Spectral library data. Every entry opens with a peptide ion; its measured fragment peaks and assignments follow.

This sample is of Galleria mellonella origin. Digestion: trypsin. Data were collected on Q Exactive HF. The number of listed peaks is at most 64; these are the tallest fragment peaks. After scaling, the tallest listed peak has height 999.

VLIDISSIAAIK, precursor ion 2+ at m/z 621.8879
200.140 231
201.124 327
213.087 101
213.141 89
213.160 999 b2
217.082 85
217.136 97
218.151 82
227.176 185
228.135 163
229.117 261
231.062 70
234.125 72
240.136 102
241.082 669
242.151 82
245.130 83
254.151 85
256.129 85
260.198 71 y2
270.144 75
283.144 71
292.130 136
300.084 104
312.120 404
331.235 175 y3
341.220 117
342.204 258 LID internal
381.215 159
402.274 253 y4
405.214 113
412.222 101
414.274 74
430.232 146
439.202 125
441.274 121 b4
459.187 112
460.287 80
494.297 106
498.260 182
525.304 124
543.315 72
547.320 204
553.297 88
573.308 78
586.248 73
587.310 82
602.386 159 y6
618.357 260
640.329 96
656.301 84
658.342 213
689.419 758 y7
753.412 137
764.356 80
785.412 260
790.440 118
802.502 374 y8
817.820 76
917.532 870 y9
932.487 137
948.512 125
1003.524 78
1030.620 641 y10
Assignment confidence: very high

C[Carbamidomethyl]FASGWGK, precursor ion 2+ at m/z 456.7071
201.124 15
204.135 401 y2
216.115 40 GW-CO internal
217.098 55
218.064 45
219.113 14 FA internal
231.114 35
235.090 155
244.108 67 GW internal
249.124 15
262.100 63
263.085 315
271.105 12
280.112 999 a2
282.109 39
290.096 20 b2-H2O
291.079 32
301.130 21 GWG internal
303.145 18
303.216 31
308.107 132 b2
308.174 12
331.141 31 SGW internal
356.173 25
360.170 18
361.134 18 b3-H2O
362.119 23
373.189 20 y3-NH3
374.183 124
379.144 102 b3
388.162 44 SGWG internal
390.214 165 y3
400.232 12
402.178 40 ASGW internal
411.224 24
412.199 26
413.196 15
431.204 27
441.189 14
447.236 200 y4
447.700 39 precursor-H2O 2+
448.248 48
449.156 12
459.197 60
476.759 18
505.185 14 b5-H2O
507.257 12
508.241 28
516.255 22 y5-H2O
521.254 36
525.265 43
529.310 50
530.311 55
533.798 17
534.268 398 y5
549.246 16
569.280 13
570.271 18
587.291 64 y6-H2O
605.306 711 y6
638.351 17
645.340 12
663.272 22
752.374 178 y7
Assignment confidence: very high

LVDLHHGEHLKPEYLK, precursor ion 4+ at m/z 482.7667
201.124 87
207.113 234
213.160 71 b2
226.155 462
227.103 172
235.108 87
245.076 126
246.157 68
251.151 100
260.198 81 y2
275.634 140
298.104 65
324.130 79 HGE internal
325.224 114
338.183 999
366.177 176 DLH internal
374.215 167
390.167 215 PEY internal
399.687 84
413.685 83
417.698 91
423.262 102 y3
437.743 124
449.223 70
453.209 76
460.206 103
461.192 63 HHGE internal
463.218 92
475.250 69
487.300 100
493.759 60
496.600 119 y12 3+
503.248 103 PEYL internal
534.292 86 y13 3+
537.303 55
546.271 63
550.263 637
572.635 236 y14 3+
574.279 69
603.313 56
605.665 88 y15 3+
605.991 108
607.338 84 y10 2+
615.359 56
618.383 71
624.302 92
631.354 90
649.351 531 y5
668.343 72
675.864 193 y11 2+
676.858 115
689.303 58
702.361 78
728.853 59
731.468 188
744.395 76 y12 2+
777.454 137 y6
778.434 67
826.359 82
874.484 130
890.539 73 y7
919.403 97
925.433 63
1067.543 55
Assignment confidence: very high

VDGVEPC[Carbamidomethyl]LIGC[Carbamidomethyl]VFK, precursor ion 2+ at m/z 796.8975
201.124 45 VE-CO internal
215.103 184 b2
215.139 165
226.120 86
227.102 49 EP internal
227.176 43 LI internal
229.119 58 VE internal
230.096 70 PC[Carbamidomethyl]-CO internal
243.134 122
244.131 76 a3
254.113 39 b3-H2O
258.091 164 PC[Carbamidomethyl] internal
272.124 670 b3
284.198 45 LIG internal
290.186 75
294.181 156 y2
305.183 74
317.130 42 GC[Carbamidomethyl]V internal
325.188 232
343.199 238
356.149 45
356.222 44
369.123 190
371.179 196
383.157 38
401.167 167 DGVE internal
454.223 48
455.217 43
471.260 51
472.240 75 a5
482.210 74
484.261 88 PC[Carbamidomethyl]LI internal
500.233 47 b5
547.281 188 y9 2+
553.286 61 y4
567.806 59
568.302 97
595.289 44
596.299 43
610.302 534 y5
701.308 79 PC[Carbamidomethyl]LIGC[Carbamidomethyl] internal
709.365 38
723.392 226 y6
724.385 122
800.379 82
836.473 160 y7
852.416 38
898.519 41
907.428 39
932.456 52
948.447 38
958.494 39
987.501 39
996.503 95 y8
1037.546 63
1038.565 86
1072.537 45
1093.554 999 y9
1134.593 172
1135.596 192
1204.584 89 y10-H2O
1222.606 257 y10
1274.647 39
1296.610 38
Assignment confidence: very high

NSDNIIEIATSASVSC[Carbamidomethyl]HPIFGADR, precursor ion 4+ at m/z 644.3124
200.141 59
201.124 55
202.083 90 b2
215.139 73 IE-CO internal
227.177 135 II internal
230.077 75 DN internal
242.114 75
243.135 103 IE internal
284.198 197
298.099 51 C[Carbamidomethyl]H internal
317.109 65 b3
343.162 59 DNI internal
385.128 61 SC[Carbamidomethyl]H internal
393.686 66
414.124 64 b4-NH3
418.206 140 y4
431.154 115 b4
447.736 57 y8-H2O 2+
456.740 75 y8 2+
499.220 58
516.241 61 a5
527.213 91 b5-NH3
544.236 286 b5
565.271 181 y5
571.354 80
580.265 117 y10 2+
580.780 139
629.805 76 y11 2+
630.309 113 y11 2+ iso1
653.759 53
657.318 92 b6
673.322 315 y12 2+
678.350 100 y6
684.439 153
708.840 124 y13 2+
709.343 186 y13 2+ iso1
743.350 79 y14-H2O 2+
752.359 230 y14 2+
753.373 67 y21 3+
769.337 215 b7-NH3
775.411 999 y7
786.368 238 b7
793.879 65 y15-H2O 2+
802.881 201 y15 2+
803.373 140
817.447 51
829.396 60 y16-H2O 2+
829.897 78 y16-NH3 2+
830.915 49
838.395 111 y16 2+
875.525 59
885.935 50 y17-H2O 2+
893.366 480
899.443 72 b8
912.467 241 y8
945.496 85
950.463 67 y18-H2O 2+
1006.457 150
1072.499 111 y9
1119.527 54
1159.536 304 y10
1161.537 111
1258.600 53 y11
1345.637 61 y12
Assignment confidence: very high